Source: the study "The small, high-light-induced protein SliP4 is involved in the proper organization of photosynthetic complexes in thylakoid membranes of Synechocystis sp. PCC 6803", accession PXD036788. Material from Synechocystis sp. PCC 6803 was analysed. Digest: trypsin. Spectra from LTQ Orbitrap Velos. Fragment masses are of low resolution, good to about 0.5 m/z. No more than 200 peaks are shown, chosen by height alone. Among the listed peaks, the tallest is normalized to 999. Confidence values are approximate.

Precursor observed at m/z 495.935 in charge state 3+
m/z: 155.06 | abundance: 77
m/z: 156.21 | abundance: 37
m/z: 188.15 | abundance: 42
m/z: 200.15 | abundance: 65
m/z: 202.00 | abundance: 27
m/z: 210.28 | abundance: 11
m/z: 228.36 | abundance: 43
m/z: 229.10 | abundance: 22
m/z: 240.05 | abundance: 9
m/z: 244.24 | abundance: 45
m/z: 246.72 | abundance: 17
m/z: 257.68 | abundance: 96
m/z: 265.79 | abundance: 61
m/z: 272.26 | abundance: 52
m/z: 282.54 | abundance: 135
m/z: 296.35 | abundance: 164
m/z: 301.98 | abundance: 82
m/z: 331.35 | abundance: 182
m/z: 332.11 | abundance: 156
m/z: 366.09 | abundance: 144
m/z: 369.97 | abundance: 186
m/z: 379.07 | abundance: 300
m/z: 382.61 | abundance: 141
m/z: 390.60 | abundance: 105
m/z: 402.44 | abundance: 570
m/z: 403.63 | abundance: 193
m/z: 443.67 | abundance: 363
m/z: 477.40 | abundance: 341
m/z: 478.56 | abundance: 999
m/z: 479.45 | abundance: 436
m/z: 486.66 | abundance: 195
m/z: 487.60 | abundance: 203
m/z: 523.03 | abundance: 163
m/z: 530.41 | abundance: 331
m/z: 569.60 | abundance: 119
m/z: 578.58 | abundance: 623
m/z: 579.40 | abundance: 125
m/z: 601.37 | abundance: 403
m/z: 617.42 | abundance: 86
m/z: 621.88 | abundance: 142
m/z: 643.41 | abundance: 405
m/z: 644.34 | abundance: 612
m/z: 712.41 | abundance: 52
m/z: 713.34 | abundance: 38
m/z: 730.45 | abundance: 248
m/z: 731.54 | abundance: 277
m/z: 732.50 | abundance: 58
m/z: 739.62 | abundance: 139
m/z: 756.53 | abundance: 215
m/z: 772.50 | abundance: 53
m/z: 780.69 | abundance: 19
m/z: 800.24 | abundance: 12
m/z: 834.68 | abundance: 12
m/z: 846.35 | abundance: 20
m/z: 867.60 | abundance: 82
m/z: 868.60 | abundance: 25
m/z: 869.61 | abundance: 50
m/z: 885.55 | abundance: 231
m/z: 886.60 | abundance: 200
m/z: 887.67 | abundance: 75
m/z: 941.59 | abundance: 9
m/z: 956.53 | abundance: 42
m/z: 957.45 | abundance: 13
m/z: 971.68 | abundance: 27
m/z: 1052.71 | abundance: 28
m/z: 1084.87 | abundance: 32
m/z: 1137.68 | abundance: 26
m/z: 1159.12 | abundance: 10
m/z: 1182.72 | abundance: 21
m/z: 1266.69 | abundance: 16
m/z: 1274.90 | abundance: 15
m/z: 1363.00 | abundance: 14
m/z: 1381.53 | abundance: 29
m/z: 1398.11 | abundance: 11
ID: [+42.0106]-EESVGVSLLANVAR
P(correct): 0.85
Elemental formula: C63H108N18O23 | Monoisotopic mass: 1484.7835 Da | Matched intensity: 27% | Bond coverage: 3 of 13 | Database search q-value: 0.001 | Residues the ladder does not order: E1-V4, G5-S7, A10-R14
Assignments: 244.24 (b4^2), 265.79 (y5^2), 366.09 (b7^2), 379.07 (y7^2), 478.56 (b9^2), 530.41 (y5), 643.41 (b6 or y6), 712.41 (b7-18), 730.45 (b7), 756.53 (y7), 956.53 (b9), 957.45 (b9 isotope)